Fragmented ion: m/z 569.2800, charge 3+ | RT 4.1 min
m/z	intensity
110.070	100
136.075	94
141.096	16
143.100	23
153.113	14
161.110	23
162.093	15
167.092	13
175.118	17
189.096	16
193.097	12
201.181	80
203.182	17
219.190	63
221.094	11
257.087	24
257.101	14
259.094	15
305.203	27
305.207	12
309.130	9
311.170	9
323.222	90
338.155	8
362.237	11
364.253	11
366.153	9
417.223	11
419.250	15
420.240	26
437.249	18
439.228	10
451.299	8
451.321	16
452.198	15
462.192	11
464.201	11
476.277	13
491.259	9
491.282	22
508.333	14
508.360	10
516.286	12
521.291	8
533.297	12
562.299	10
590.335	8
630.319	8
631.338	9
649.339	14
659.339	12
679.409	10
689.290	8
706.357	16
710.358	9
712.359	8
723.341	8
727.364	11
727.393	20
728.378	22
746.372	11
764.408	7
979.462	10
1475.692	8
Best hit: (itraq8)-DAASGASDPNVQNR, probable
Modifications: an iTRAQ 8-plex tag on the N-terminus
Theoretical neutral mass: 1704.8334 Da
Error: -8.9 ppm
Matched intensity: 14%
Bonds covered: 9 of 13
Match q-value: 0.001
Annotated peaks:
y1 175.118
y3 417.223
b1 420.240
b2 491.282
y4 516.286
y5 630.319
b4-H2O 631.338
b4 649.339
b5 706.357
y6-NH3 710.358
y6 727.393
b8 979.462

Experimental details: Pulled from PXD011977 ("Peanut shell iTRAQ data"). The sample was taken from Arachis hypogaea. Conditions of this sample: run type: fraction series; material: shell; extract: high-pH reversed-phase peptide fraction; itraq channels: mixed treatment conditions. The digesting enzyme was trypsin. MS used: TripleTOF 5600.